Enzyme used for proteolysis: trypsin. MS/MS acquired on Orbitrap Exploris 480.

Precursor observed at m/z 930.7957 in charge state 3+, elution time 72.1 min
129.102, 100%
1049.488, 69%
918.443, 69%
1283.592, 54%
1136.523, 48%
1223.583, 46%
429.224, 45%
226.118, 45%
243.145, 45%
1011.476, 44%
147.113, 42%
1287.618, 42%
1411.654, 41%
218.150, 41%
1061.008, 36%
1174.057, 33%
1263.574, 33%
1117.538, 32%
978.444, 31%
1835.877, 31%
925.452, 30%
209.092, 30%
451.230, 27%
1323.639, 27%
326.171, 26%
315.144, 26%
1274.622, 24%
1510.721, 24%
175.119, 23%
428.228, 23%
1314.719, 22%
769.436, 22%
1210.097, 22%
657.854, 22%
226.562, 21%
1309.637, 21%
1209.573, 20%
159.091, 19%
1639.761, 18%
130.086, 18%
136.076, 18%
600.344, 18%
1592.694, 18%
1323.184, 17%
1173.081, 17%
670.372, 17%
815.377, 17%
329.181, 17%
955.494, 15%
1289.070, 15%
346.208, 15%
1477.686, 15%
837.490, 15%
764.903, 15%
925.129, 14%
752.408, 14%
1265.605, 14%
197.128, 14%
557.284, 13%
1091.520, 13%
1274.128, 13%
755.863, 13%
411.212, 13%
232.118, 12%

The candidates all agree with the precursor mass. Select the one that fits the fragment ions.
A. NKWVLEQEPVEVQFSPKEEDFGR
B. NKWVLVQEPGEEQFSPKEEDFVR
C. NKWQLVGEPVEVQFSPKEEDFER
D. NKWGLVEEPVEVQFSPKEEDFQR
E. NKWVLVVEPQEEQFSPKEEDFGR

The answer is C. b and y ions matched to peaks: 4 for A, 7 for B, 21 for C, 4 for D and 4 for E.

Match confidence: 99%
Ions assigned:
y8	1049.488
y15^2+	918.443
y10	1283.592
y9	1136.523
b3	429.224
y3^2+	226.118
b2	243.145
y17^2+	1011.476
y11	1411.654
y18^2+	1061.008
y15	1835.877
y3	451.230
internal-EPV	326.171
internal-WQ	315.144
y21^2+	1274.622
y12	1510.721
y1	175.119
internal-WQL	428.228
b6	769.436
immonium W	159.091
y13	1639.761
b5	670.372
b8	955.494
precursor-NH3^3+	925.129
b6-NH3	752.408
internal-PV	197.128
b4	557.284
y12^2+	755.863
b3-H2O	411.212